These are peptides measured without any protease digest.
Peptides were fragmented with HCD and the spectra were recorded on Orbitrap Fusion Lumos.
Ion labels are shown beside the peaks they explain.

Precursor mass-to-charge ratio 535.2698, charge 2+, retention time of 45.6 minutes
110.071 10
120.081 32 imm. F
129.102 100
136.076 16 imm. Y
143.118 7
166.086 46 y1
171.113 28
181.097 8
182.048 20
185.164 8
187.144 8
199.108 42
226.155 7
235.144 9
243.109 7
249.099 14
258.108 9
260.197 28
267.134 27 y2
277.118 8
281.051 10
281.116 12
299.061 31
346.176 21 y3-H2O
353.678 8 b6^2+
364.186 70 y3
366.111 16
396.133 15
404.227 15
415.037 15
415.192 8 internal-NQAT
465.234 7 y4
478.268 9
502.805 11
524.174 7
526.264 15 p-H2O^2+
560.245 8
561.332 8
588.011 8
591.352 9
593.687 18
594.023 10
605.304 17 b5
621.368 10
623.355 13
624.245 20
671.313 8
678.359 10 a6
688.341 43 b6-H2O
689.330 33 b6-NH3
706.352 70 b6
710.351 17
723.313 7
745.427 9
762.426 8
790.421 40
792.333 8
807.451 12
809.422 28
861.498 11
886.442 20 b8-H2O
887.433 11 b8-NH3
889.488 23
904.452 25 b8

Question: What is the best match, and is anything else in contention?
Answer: KYNQATPTF
Reliability: 99%
Alternatives: none close

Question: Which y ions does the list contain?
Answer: y1, y2, y3 and y4.

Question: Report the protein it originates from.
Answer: Ena/VASP-like protein (EVL, Q9UI08), residues 70 to 78.

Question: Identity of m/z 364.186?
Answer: m/z 364.186 corresponds to y3, i.e. the last 3 residues (PTF), charge 1+.

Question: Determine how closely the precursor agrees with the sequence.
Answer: The calculated value is m/z 535.2693, and the resulting error is +1.0 ppm.